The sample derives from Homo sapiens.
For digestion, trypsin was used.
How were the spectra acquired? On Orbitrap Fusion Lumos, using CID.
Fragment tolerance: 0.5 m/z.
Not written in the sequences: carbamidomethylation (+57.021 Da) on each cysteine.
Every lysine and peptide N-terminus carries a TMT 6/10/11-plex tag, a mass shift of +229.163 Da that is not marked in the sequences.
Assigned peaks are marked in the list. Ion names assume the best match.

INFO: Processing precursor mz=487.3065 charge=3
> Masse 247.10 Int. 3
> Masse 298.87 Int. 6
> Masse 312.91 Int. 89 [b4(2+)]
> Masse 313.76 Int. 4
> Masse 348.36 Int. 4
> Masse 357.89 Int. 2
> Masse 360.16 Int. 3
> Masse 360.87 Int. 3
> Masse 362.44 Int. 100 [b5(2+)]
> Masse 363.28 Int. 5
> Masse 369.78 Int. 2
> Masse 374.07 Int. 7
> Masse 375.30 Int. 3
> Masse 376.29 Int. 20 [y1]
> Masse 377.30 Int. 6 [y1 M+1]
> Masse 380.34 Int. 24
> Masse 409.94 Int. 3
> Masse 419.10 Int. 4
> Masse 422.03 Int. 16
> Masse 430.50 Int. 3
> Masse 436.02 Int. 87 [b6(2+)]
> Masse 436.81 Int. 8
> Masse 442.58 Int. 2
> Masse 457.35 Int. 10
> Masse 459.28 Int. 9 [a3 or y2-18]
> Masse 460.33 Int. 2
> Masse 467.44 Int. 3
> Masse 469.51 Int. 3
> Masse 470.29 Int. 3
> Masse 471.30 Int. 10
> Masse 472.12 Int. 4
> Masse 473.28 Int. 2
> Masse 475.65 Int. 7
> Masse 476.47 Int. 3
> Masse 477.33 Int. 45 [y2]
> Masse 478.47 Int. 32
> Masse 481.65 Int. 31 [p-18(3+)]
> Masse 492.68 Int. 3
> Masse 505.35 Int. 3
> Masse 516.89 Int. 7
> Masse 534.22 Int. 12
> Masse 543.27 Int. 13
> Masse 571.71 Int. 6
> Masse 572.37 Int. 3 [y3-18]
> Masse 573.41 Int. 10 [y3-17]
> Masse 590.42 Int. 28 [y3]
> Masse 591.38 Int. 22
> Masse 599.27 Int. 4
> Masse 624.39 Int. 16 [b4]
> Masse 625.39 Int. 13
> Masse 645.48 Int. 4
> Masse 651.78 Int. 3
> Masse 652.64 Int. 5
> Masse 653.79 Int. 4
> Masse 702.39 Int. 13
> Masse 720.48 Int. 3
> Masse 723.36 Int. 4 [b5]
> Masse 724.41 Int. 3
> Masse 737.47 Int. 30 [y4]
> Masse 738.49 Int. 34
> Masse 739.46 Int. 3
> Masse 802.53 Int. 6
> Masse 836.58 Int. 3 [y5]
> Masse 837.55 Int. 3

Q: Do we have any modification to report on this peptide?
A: None.

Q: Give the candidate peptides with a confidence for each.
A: GSLHVFLTK - almost certain

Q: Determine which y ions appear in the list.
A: y1, y2, y3, y4 and y5.

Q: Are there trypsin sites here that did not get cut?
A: No site was missed.

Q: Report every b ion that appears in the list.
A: b4, b5 and b6.